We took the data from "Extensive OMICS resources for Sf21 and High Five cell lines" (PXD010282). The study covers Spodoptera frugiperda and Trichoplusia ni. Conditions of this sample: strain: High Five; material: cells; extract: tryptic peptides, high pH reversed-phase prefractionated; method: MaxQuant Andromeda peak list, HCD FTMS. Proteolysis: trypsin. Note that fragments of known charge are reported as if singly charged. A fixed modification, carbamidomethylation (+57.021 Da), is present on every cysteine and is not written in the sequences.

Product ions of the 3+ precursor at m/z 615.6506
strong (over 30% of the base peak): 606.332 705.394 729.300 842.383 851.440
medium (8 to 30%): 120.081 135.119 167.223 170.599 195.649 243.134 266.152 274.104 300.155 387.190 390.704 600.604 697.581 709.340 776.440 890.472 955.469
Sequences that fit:
1) CRPDEAILNAVVAMGTK - 0.90
Precursor mass error: +0.8 ppm
Bonds covered: 6 of 16
Protein's organism: Trichoplusia ni
Neutral mass: 1843.930 Da
Stretches of unproven order: C1-A6, V12-K17
Assignments: {"y6": 606.33, "y7": 705.39, "b6": 729.30, "y8": 776.44, "b7": 842.38, "y9": 890.47, "b8": 955.47}